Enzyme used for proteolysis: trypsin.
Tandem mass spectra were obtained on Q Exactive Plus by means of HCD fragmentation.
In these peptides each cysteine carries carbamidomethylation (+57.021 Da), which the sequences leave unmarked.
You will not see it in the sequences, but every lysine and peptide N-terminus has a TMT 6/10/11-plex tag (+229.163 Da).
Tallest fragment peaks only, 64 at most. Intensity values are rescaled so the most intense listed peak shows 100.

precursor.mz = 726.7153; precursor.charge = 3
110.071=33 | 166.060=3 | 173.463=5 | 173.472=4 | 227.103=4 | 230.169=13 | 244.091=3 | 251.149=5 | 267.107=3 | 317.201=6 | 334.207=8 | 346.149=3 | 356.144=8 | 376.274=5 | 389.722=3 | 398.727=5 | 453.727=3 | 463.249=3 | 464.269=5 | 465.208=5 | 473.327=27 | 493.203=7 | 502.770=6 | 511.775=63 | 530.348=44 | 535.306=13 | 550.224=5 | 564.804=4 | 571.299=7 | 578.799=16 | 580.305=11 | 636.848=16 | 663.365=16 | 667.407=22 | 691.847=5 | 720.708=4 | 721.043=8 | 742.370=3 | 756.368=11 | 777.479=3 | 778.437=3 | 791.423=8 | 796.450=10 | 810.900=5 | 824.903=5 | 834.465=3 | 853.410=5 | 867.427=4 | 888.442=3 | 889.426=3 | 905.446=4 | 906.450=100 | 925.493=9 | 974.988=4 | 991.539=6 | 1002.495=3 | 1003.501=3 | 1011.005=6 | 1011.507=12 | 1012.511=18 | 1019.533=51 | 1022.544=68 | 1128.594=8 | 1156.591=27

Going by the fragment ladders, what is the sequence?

Neutral precursor mass: 2177.124 Da, from m/z 726.7153 at charge 3+.

y series | from C-terminus | start H2O + H+ (19.018):
y1 376.274: +357.256 = K(+229.16)
y2 473.327: +97.053 = P
y3 530.348: +57.021 = G
y4 667.407: +137.059 = H
y5 796.450: +129.043 = E
y6 925.493: +129.043 = E
y7 1022.544: +97.051 = P
Spacing between the final y ion and MH+: 1155.59 = a gap, not read here

Series: b; read from: N-terminus; start: a proton (1.007):
b1 317.201: +316.194 = S with the terminal +229.16
b2 464.269: +147.068 = F
b3 535.306: +71.037 = A
b4 663.365: +128.059 = Q
b5 791.423: +128.058 = Q
b6 906.450: +115.027 = D
b7 1019.533: +113.083 = L/I
b8 1156.591: +137.058 = H

The matched peptide is SFAQQDIHPEEHGPK, calculated mass 2177.127 Da. The ladders do not distinguish L from I.

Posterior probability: 0.99
Peak annotations: 110.071 H immonium, 227.103 internal PE, 230.169 intact tag, 244.091 internal QD, 251.149 internal IH, 267.107 internal EH, 317.201 b1, 334.207 y4²⁺, 356.144 internal PEE, 376.274 y1, 389.722 y5-H2O²⁺, 398.727 y5²⁺, 463.249 y6²⁺, 464.269 b2, 473.327 y2, 493.203 internal HPEE, 502.770 y7-H2O²⁺, 511.775 y7²⁺, 530.348 y3, 535.306 b3, 550.224 internal PEEHG, 571.299 y8-H2O²⁺, 578.799 b8²⁺, 580.305 y8²⁺, 636.848 y9²⁺, 663.365 b4, 667.407 y4, 691.847 b10²⁺, 720.708 precursor-H2O³⁺, 721.043 precursor-NH3³⁺, 756.368 b11²⁺, 778.437 y5-H2O, 791.423 b5, 796.450 y5, 824.903 b12²⁺, 853.410 b13²⁺, 888.442 b6-H2O, 889.426 b6-NH3, 906.450 b6, 925.493 y6, 991.539 a7, 1019.533 b7, 1022.544 y7, 1128.594 a8, 1156.591 b8